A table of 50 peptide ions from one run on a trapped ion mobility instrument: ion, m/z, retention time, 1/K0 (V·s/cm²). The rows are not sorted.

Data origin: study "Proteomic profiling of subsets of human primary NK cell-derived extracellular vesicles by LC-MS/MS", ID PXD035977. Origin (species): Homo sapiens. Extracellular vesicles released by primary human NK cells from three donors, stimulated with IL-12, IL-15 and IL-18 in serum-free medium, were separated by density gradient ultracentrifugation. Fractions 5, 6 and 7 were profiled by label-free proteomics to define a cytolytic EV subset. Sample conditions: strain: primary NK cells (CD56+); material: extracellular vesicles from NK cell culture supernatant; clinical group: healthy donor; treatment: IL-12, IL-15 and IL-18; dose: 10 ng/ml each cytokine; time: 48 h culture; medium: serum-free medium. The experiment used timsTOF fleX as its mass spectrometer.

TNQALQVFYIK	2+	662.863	31.7	0.971
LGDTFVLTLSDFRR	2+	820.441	40.1	1.130
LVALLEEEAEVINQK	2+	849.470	43.0	1.115
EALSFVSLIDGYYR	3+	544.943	53.7	0.881
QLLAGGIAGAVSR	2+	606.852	25.8	0.928
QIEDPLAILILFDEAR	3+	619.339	63.2	0.942
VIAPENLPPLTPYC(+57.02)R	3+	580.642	34.9	0.883
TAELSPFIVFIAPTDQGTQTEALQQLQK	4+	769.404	56.2	1.024
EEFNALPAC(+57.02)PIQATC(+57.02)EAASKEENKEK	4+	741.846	25.9	0.990
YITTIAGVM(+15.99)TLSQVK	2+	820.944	32.0	1.160
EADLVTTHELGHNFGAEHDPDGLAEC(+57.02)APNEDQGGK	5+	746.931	24.7	0.972
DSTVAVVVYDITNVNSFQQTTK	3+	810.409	52.0	1.020
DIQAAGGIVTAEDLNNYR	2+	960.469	33.2	1.148
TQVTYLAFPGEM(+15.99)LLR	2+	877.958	45.2	1.124
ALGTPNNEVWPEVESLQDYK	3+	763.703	40.8	0.997
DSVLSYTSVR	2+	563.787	23.5	0.878
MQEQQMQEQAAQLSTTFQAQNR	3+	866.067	29.8	1.079
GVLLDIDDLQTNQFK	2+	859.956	42.6	1.105
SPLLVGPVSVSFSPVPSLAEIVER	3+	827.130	59.4	1.094
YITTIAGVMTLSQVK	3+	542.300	41.1	0.893
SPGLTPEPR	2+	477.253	10.9	0.858
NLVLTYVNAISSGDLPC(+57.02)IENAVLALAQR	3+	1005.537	65.1	1.116
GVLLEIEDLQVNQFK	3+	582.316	47.1	0.878
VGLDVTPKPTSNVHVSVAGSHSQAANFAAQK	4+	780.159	21.6	1.016
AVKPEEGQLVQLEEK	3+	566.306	18.9	0.879
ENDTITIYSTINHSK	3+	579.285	22.0	0.878
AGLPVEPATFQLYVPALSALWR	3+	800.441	62.6	1.059
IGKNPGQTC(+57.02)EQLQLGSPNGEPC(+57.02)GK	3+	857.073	17.3	0.954
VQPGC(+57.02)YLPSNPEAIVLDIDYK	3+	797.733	50.7	1.030
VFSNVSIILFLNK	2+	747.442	51.5	1.094
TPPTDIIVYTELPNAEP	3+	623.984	48.2	0.894
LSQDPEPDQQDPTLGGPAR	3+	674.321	18.6	0.891
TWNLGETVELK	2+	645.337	31.8	0.943
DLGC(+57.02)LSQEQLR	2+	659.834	23.5	0.948
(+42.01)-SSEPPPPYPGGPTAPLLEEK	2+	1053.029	38.4	1.175
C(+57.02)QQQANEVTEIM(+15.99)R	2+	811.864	12.4	1.018
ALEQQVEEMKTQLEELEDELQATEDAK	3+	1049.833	57.0	1.080
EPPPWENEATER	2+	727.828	18.7	0.965
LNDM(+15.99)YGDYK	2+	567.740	11.5	0.872
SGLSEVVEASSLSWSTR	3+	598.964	38.7	0.894
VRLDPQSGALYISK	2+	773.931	23.2	1.055
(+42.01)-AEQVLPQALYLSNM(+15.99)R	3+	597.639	46.0	0.869
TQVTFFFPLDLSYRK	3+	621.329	48.2	0.895
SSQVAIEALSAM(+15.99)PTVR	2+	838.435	27.0	1.176
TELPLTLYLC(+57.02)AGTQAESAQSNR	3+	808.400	44.4	1.045
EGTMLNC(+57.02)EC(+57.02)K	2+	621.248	10.4	0.929
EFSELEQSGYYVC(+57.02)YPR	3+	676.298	32.8	0.939
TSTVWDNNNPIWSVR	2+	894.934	36.7	1.080
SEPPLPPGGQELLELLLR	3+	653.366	61.6	0.924
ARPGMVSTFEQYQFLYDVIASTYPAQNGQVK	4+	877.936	56.2	1.058